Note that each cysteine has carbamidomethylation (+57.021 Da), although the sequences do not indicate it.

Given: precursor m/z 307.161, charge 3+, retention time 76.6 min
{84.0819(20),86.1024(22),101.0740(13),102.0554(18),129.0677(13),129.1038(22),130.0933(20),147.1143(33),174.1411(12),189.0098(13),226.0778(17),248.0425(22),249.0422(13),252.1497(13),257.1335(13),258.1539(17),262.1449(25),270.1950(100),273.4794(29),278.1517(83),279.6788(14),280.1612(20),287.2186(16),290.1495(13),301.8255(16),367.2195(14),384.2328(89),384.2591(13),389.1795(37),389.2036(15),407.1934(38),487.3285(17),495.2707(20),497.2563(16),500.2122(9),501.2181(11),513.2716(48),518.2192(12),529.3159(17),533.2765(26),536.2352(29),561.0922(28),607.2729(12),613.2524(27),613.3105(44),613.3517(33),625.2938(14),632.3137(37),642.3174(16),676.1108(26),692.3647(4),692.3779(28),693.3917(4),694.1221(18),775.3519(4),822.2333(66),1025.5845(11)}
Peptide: RLNEEMK (90%)
Bond coverage: 4 of 6; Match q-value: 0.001; Order taken from the database: R1-N3
Labelled peaks: y_1 (147.1143) | y_2 (278.1517) | y_3 (407.1934) | y_4 (536.2352) | b_3 (384.2328) | b_4 (513.2716) | b_5 (642.3174) | y_3-H2O (389.1795) | b_5-NH3 (625.2938) | imm. E (102.0554)

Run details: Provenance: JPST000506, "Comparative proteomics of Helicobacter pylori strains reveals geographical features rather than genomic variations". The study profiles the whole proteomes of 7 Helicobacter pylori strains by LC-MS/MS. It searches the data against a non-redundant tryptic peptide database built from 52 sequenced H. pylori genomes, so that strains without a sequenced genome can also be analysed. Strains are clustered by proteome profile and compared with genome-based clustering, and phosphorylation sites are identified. Sample conditions: organism: Helicobacter pylori. The protease here was trypsin.